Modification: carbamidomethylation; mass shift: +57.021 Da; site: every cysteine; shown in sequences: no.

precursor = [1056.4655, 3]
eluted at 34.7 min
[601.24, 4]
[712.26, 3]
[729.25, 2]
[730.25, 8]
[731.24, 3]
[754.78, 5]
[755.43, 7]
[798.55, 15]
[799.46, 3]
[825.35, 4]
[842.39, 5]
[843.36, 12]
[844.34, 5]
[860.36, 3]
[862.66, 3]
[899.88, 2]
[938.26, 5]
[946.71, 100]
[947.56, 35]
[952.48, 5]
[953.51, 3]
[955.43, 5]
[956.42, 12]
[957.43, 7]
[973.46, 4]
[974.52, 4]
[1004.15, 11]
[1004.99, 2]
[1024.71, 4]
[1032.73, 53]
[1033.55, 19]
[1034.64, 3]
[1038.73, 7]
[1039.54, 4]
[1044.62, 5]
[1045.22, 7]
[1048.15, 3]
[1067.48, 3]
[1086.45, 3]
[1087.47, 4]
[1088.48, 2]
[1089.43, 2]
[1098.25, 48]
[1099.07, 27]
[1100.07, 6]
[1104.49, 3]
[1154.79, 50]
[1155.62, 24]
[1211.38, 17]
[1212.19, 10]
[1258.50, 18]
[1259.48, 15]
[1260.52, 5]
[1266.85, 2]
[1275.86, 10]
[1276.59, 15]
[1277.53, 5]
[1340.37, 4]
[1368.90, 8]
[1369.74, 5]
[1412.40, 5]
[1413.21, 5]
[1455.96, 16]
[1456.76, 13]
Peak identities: b6-17 (601.24) | b7-18 (729.25) | b7-17 (730.25) | b7-17 13C (731.24) | y14^2 (798.55) | b8-18 (842.39) | b8-17 (843.36) | b8-17 13C (844.34) | b8 (860.36) | y17^2 (946.71) | y8 (952.48) | y8 13C (953.51) | b9-18 (955.43) | b9-17 (956.42) | b9-17 13C (957.43) | b9 (973.46) | y18^2 (1004.15) | y19^2 (1032.73) | y9 (1067.48) | b10-18 (1086.45) | b10-17 (1087.47) | b10-17 13C (1088.48) | y20^2 (1098.25) | b10 (1104.49) | y21^2 (1154.79) | y22^2 (1211.38) | y23^2 (1275.86) | b12 (1276.59) | b12 13C (1277.53) | y27^2 (1455.96)
Top hit: QESSGEEIIMGDPAQSPESKDSTEMSLER - fairly confident, 90%
Chemical formula: C127H207N35O55S2
Calculated mass: 3166.3918 Da
Explained intensity: 61%
Bond coverage: 11 of 28
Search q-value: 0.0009
Residues whose order the peaks leave open: Q1-E2, S3-E6, P13-Q15, S16-K20, S22-R29

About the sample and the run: Fragmentation was carried out by CID, with Orbitrap Fusion ETD as the instrument. Fragment masses are of low resolution, good to about 0.5 m/z. Sample: chemically synthesised peptides.